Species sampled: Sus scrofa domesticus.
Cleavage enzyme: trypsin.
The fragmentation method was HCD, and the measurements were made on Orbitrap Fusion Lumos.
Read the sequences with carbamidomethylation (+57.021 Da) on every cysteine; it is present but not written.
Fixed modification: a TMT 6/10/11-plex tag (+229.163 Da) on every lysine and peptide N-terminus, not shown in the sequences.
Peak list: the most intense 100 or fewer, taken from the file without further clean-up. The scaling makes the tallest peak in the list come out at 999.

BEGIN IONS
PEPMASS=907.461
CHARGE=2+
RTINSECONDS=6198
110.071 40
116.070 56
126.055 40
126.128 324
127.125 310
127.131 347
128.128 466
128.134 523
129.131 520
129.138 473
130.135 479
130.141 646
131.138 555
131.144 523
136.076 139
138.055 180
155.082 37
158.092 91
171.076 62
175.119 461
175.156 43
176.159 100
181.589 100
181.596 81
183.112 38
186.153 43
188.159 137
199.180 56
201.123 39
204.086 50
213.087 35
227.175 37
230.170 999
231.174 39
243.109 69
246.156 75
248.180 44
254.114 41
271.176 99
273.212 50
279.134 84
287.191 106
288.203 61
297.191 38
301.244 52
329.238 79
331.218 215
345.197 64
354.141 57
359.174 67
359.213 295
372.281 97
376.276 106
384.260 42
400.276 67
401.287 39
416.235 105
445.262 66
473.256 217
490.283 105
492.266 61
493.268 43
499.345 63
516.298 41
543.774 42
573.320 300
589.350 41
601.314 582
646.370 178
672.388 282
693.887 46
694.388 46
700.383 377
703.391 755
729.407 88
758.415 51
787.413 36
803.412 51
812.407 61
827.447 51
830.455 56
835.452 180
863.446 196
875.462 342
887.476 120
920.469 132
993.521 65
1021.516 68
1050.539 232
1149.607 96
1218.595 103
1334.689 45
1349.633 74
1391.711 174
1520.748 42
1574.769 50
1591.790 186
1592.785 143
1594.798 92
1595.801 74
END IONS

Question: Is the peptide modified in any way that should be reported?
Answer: Yes, this peptide has oxidation on M9.

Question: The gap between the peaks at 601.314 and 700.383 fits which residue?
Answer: The step is 99.069; valine (V) has residue mass 99.068 and matches it.

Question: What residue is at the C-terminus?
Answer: It is arginine (R).

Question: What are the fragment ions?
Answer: y1 +R = 175.119 | y2 +I = 288.203 | y3 +L = 401.287 | y5 +GM = 589.350 | y6 +G = 646.370 | b1 +E = 359.213 | b2 +G = 416.235 | b3 +G = 473.256 | b4 +Q = 601.314 | b5 +V = 700.383 | b6 +Y = 863.446 | b7 +G = 920.469 | b8 +T = 1021.516 | y1-NH3 = 158.092 | y2-NH3 = 271.176 | y3-NH3 = 384.260 | y7-CH4SO = 729.407 | y8-CH4SO = 830.455 | y9-CH4SO = 887.476 | y10-CH4SO = 1050.539 | y11-CH4SO = 1149.607 | y13-CH4SO = 1334.689 | y14-CH4SO = 1391.711 | b11-CH4SO = 1218.595 | b12-CH4SO = 1349.633 | a1 = 331.218 | a3 = 445.262 | a4 = 573.320 | a5 = 672.388 | a6 = 835.452 | a8 = 993.521 | prec-CH4SO++ = 875.462 | int(GGQ) = 243.109 | int(GGML) = 359.174 | Y immonium = 136.076 | tag ion = 230.170 | reporter = 126.128 | reporter = 127.125 | reporter = 127.131 | reporter = 128.128 | reporter = 128.134 | reporter = 129.131 | reporter = 129.138 | reporter = 130.135 | reporter = 130.141 | reporter = 131.138 | reporter = 131.144 | tag ion 13C = 231.174

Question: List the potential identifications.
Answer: {"EGGQVYGTM(+15.99)GGMLIR": "99%"}